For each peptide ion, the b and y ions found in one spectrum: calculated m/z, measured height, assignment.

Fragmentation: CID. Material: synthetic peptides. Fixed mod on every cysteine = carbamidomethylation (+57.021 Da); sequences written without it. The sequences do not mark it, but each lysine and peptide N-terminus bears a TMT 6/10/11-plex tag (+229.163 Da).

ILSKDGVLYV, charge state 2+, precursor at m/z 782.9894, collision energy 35
343.25 90 b1
456.34 50 b2
508.33 999 b5++
536.84 210 b6++
543.37 20 b3
586.38 420 b7++
642.92 609 b8++
724.45 400 b9++
900.63 10 b4
1015.66 50 b5
1022.61 20 y7
1072.68 10 b6
1109.64 60 y8
1171.75 40 b7
1222.72 90 y9
1284.83 20 b8

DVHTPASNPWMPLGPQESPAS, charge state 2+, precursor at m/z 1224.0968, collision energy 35
345.20 10 b1
444.27 20 b2
581.32 60 b3
667.84 20 b10++
682.37 140 b4
715.33 80 y7
733.36 30 b11++
772.35 100 y8
838.43 20 b13++
850.46 50 b6
866.94 10 b14++
885.43 20 y9
915.46 10 b15++
937.49 30 b7
979.49 40 b16++
982.48 799 y10
1002.47 10 y19++
1044.01 120 b17++
1051.54 330 b8
1087.53 150 b18++
1113.52 170 y11
1136.06 30 b19++
1148.59 30 b9
1171.58 160 b20++
1299.60 10 y12
1334.67 210 b10
1396.66 160 y13
1465.71 999 b11
1510.70 10 y14
1562.76 10 b12
1675.85 180 b13
1732.87 90 b14
1765.82 50 y17
1866.87 10 y18

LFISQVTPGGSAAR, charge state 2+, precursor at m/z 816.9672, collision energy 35
317.19 10 y3
343.25 410 b1
404.23 10 y4
461.25 20 y5
490.32 689 b2
518.27 30 y6
603.41 440 b3
615.32 609 y7
690.44 220 b4
716.37 410 y8
818.50 110 b5
917.57 500 b6
943.50 210 y10
1018.61 619 b7
1030.53 999 y11
1143.61 500 y12
1172.69 20 b9
1229.71 20 b10
1290.68 629 y13
1316.74 20 b11
1387.78 20 b12
1458.82 60 b13

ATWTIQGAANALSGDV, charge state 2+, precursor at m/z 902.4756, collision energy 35
377.17 175 y4
402.26 50 b2
490.25 175 y5
561.29 150 y6
588.33 300 b3
675.33 500 y7
689.38 250 b4
746.37 425 y8
802.47 900 b5
817.41 125 y9
874.43 725 y10
930.52 800 b6
987.55 125 b7
1002.49 575 y11
1058.58 800 b8
1115.57 175 y12
1129.62 999 b9
1216.62 175 y13
1243.66 250 b10
1314.70 375 b11
1402.70 50 y14
1427.78 400 b12
1503.74 75 y15

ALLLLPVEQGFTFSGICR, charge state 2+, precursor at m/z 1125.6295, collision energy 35
414.29 160 b2
527.38 310 b3
592.29 20 y5
640.46 470 b4
739.36 20 y6
753.54 460 b5
840.40 30 y7
850.60 10 b6
949.66 20 b7
987.47 10 y8
1044.49 50 y9
1078.71 30 b8
1172.55 70 y10
1206.77 20 b9
1301.59 40 y11
1400.66 30 y12
1410.86 20 b11
1497.72 999 y13
1511.90 10 b12
1610.80 240 y14
1723.88 120 y15
1746.00 10 b14
1836.97 50 y16
1950.05 20 y17

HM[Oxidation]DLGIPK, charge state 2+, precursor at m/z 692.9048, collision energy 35
367.23 111 b1
376.28 166 y1
473.33 999 y2
514.26 111 b2
629.29 500 b3
643.43 111 y4
742.38 111 b4
756.52 611 y5
799.40 111 b5
871.55 111 y6
912.48 555 b6
1009.53 111 b7
1018.58 55 y7